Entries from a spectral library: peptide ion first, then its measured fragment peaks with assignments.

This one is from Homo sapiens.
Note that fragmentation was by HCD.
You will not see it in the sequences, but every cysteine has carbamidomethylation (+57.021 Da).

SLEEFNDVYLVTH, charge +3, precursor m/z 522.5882
<pre>
(110.071;33) (Imm-H),
(119.049;5),
(120.081;32) (Imm-F),
(128.107;3),
(136.075;70) (Imm-Y),
(156.076;97) (y1),
(167.092;2),
(173.128;85) (a2),
(175.119;2),
(183.112;2) (b2-H2O),
(185.164;3) (int. LV-CO),
(187.107;6),
(195.089;4),
(201.123;42) (b2),
(213.159;4) (int. LV),
(217.097;2),
(222.087;2),
(230.077;9) (int. ND),
(231.093;4),
(231.117;5),
(235.143;4) (y4^2),
(239.113;33) (y2-H2O),
(241.081;8) (int. EE-H2O),
(243.134;4) (int. LE),
(249.122;4),
(249.159;27) (int. YL-CO),
(257.124;100) (y2),
(259.090;20) (int. EE),
(262.118;9) (int. FN),
(263.141;3),
(271.633;4),
(277.121;3),
(277.154;24) (int. YL),
(280.640;2),
(301.059;3),
(312.156;4) (b3-H2O),
(314.208;3) (int. LVT),
(316.673;5) (y5^2),
(329.145;3) (int. NDV),
(330.165;18) (b3),
(338.182;6) (y3-H2O),
(356.192;48) (y3),
(360.117;12),
(361.180;2),
(372.175;4) (int. LEE),
(373.149;7),
(376.222;9) (int. VYL),
(377.144;18) (int. FND),
(377.217;2),
(378.161;4),
(388.150;5) (int. EEF-H2O),
(406.160;6) (int. EEF),
(413.176;3),
(431.201;4),
(432.210;2),
(441.198;6) (b4-H2O),
(442.166;3),
(451.266;4) (y4-H2O),
(457.170;3),
(459.207;24) (b4),
(459.260;2),
(469.276;44) (y4),
(471.151;4),
(475.182;3),
(477.274;6),
(488.177;9),
(489.174;3),
(491.251;2) (int. DVYL),
(502.194;2),
(506.187;11) (int. EFND),
(508.250;5),
(524.209;2),
(542.223;2),
(561.253;4),
(578.281;5) (a5),
(586.338;2),
(588.263;6) (b5-H2O),
(599.205;2),
(600.194;3),
(606.276;11) (b5),
(614.329;6) (y5-H2O),
(617.219;11),
(618.214;5),
(632.339;86) (y5),
(635.230;12),
(653.251;2),
(671.304;4),
(688.290;2),
(689.279;3),
(703.295;3) (b6-NH3),
(720.320;4) (b6),
(731.409;7) (y6),
(800.310;2),
(817.330;5) (b7-H2O),
(818.325;5) (b7-NH3),
(835.344;24) (b7),
(846.434;4) (y7),
(917.396;2) (b8-NH3),
(934.414;2) (b8),
(960.476;3) (y8)
</pre>
Match confidence: 0.99

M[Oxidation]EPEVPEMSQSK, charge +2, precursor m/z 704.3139
<pre>
(129.102;1) (y1-H2O),
(140.071;1),
(167.082;3),
(175.119;4),
(185.056;5),
(185.092;9),
(195.077;4),
(199.109;8) (int. EP-CO),
(201.088;2),
(213.087;2) (b2-CH4SO),
(227.082;1),
(227.103;34) (int. EP),
(231.080;3),
(234.146;3) (y2),
(249.091;34) (a2),
(259.075;15) (b2-H2O),
(260.060;1),
(277.086;22) (b2),
(282.111;1),
(284.011;1),
(298.176;5),
(305.992;1),
(313.028;1),
(314.135;1),
(318.130;5),
(326.172;25) (int. PEV),
(338.136;1),
(358.144;2) (int. PEM),
(362.206;1) (y3),
(374.140;1) (b3),
(403.229;1),
(403.691;1) (y7^2),
(411.152;2),
(449.240;6) (y4),
(503.183;7) (b4),
(538.252;2) (b5-CH4SO),
(555.226;1),
(566.198;1),
(566.275;22) (y10^2),
(573.235;2) (int. PEMSQ),
(574.256;3) (a5),
(580.277;9) (y5),
(584.242;1) (b5-H2O),
(586.235;2),
(602.253;6) (b5),
(660.265;1) (int. PEMSQS),
(672.316;6) (p-CH4SO^2),
(686.303;4),
(695.808;1) (p-NH3^2),
(696.226;2),
(699.321;2),
(709.315;1) (y6),
(770.359;1),
(788.359;3) (y7-H2O),
(806.374;100) (y7),
(827.374;2),
(898.393;1),
(905.441;17) (y8),
(1016.438;1),
(1034.497;6) (y9),
(1077.478;1),
(1113.519;3) (y10-H2O),
(1131.540;71) (y10),
(1137.474;1),
(1242.571;1) (y11-H2O),
(1270.568;4)
</pre>
Match confidence: 0.99